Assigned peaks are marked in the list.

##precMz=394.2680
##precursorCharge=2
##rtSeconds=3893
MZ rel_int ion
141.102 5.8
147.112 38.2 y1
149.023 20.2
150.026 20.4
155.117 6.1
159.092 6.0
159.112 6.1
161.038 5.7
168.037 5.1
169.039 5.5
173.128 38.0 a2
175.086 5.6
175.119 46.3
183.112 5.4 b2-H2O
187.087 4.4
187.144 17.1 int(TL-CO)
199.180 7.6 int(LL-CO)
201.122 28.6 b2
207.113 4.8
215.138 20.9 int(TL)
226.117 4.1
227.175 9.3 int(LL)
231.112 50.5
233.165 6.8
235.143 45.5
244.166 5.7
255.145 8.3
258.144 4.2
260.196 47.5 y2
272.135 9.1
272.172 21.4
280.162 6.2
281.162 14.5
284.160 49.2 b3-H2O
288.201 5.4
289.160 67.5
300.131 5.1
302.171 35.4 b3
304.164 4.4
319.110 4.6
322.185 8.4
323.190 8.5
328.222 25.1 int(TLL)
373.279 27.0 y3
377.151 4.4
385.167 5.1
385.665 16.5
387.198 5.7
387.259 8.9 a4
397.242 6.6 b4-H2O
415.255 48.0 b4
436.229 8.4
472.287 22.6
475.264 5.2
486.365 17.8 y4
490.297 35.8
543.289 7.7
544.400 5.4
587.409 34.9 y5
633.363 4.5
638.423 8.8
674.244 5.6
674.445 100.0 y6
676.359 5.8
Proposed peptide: LSTLLIK
ID confidence: near certain
Modifications: none
Molecular formula: C37H70N8O10
Monoisotopic mass: 786.5215 Da
Error: -0.1 ppm
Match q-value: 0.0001

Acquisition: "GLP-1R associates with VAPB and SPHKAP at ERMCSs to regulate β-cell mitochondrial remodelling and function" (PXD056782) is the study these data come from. Sample: Rattus norvegicus. The study asks how the activated GLP-1 receptor in pancreatic beta cells links to mitochondrial remodelling. Anti-FLAG co-immunoprecipitates from rat INS-1 832/3 cells stably expressing SNAP/FLAG-tagged human GLP-1R were analysed by label-free LC-MS/MS to define receptor interactors under vehicle versus brief agonist stimulation. Conditions of this sample: material: beta cell line (insulinoma cells); extract: anti-FLAG co-immunoprecipitate, on-bead tryptic digest. The protease used was trypsin. The measurements used Q Exactive as the mass spectrometer and HCD for fragmentation.